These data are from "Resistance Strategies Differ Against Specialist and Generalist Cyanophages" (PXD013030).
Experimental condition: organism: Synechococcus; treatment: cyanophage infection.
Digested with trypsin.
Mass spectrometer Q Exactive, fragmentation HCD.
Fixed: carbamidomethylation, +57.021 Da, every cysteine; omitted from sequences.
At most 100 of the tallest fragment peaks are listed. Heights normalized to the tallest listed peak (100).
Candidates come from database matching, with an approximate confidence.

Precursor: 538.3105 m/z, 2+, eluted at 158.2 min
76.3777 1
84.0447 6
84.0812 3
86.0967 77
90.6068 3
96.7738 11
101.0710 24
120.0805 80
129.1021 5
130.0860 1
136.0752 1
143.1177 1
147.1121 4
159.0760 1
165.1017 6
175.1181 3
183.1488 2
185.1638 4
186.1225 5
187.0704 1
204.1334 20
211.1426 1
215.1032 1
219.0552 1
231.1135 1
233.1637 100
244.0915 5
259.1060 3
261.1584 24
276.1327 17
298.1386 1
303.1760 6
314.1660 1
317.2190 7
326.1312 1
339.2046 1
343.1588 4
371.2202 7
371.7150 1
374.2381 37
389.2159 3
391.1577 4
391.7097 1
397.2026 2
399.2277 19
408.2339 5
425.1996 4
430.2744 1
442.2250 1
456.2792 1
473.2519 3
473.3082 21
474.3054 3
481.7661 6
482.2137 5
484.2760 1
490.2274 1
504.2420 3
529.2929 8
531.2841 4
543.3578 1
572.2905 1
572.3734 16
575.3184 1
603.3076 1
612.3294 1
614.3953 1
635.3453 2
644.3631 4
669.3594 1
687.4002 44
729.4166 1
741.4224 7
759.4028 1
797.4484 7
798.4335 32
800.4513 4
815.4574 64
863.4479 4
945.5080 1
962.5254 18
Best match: IFLVVENNK, 0.60 / ILFVVENNK, 0.15
These differ by one swap of neighbours.
Peak assignments (first sequence): imm E-H2O 84.0447 | imm K-NH3 84.0812 | imm L/I 86.0967 | imm F 120.0805 | y1-H2O 129.1021 | y1-NH3 130.0860 | y1 147.1121 | a2 233.1637 | internal-EN 244.0915 | b2 261.1584 | internal-VEN 343.1588 | b3 374.2381 | y7-H2O++ 399.2277 | y7++ 408.2339 | internal-VVEN 442.2250 | y8-NH3++ 473.2519 | b4 473.3082 | y8++ 481.7661 | y4 504.2420 | p-H2O++ 529.2929 | b5 572.3734 | y5 603.3076 | b7-H2O 797.4484 | b7-NH3 798.4335 | b7 815.4574 | y8-NH3 945.5080 | y8 962.5254